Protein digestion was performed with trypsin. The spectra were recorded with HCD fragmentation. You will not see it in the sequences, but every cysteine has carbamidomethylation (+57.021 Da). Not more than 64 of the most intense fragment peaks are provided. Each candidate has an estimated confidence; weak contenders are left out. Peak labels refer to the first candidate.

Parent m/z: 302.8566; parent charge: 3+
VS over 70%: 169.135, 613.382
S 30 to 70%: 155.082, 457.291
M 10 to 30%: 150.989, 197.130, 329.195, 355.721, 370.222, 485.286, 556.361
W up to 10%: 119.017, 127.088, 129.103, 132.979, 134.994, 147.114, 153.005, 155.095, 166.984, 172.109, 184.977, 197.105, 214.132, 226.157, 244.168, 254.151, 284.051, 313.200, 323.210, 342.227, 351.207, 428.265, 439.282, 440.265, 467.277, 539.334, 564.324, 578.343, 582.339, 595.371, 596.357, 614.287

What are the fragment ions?
169.135 a2 | 613.382 y6 | 155.082 internal-PG | 457.291 y4 | 556.361 y5 | 197.130 b2 | 370.222 internal-GVGR | 355.721 y7++ | 127.088 internal-PG-CO | 129.103 y1-H2O | 214.132 internal-GR | 244.168 y2 | 596.357 y6-NH3 | 313.200 internal-VGR | 351.207 b4 | 226.157 y2-H2O | 467.277 internal-PGVGR | 440.265 y4-NH3 | 254.151 internal-VPG | 439.282 y4-H2O | 539.334 y5-NH3 | 147.114 y1 | 323.210 a4

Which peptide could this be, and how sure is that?
PVPGVGRPK
Assignment confidence: confident, 99%

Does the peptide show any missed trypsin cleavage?
Count: 0.